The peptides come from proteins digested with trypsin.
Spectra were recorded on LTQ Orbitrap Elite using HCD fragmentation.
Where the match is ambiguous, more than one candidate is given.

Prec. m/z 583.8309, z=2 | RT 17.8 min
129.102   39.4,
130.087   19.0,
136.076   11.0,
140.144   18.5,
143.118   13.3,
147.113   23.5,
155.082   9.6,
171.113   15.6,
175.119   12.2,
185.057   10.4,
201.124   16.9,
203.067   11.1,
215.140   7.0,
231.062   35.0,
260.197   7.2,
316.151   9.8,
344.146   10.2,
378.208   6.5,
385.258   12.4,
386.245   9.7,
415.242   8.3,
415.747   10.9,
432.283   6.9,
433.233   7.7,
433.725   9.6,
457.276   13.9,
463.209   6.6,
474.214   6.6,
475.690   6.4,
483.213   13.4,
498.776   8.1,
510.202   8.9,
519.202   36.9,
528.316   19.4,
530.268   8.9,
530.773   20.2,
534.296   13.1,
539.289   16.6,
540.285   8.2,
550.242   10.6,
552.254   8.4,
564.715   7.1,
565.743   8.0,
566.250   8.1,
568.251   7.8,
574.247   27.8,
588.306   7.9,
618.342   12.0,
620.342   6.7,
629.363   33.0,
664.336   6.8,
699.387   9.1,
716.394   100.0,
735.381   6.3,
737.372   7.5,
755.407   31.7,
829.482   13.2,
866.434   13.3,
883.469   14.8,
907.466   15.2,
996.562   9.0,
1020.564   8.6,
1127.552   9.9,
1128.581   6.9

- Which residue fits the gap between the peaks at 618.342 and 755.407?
  The residue mass of histidine (H) is 137.059, which matches the gap of 137.065.

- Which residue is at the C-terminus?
  K = lysine.

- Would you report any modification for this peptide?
  No, there is none to report.

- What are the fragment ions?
  147.113 [y1 +K], 260.197 [y2 +I], 432.283 [y4 +TA], 618.342 [y6 +AD], 755.407 [y7 +H], 378.208 [y7^2], 883.469 [y8 +Q], 996.562 [y9 +I], 498.776 [y9^2], 534.296 [y10^2 +A], 171.113 [b2 +VA], 735.381 [b7], 907.466 [b9 +TA], 1020.564 [b10 +I], 129.102 [y1-18], 130.087 [y1-17], 866.434 [y8-17], 433.233 [y8-18^2], 433.725 [y8-17^2], 143.118 [a2]

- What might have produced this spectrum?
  {"VAIQHADTAIK": "near certain, 99%"}

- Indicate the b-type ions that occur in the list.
  b2, b7, b9 and b10.

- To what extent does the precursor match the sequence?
  The calculated m/z is 583.8300, so the error is +1.5 ppm.

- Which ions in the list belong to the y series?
  y1, y2, y4, y6, y7, y8, y9 and y10.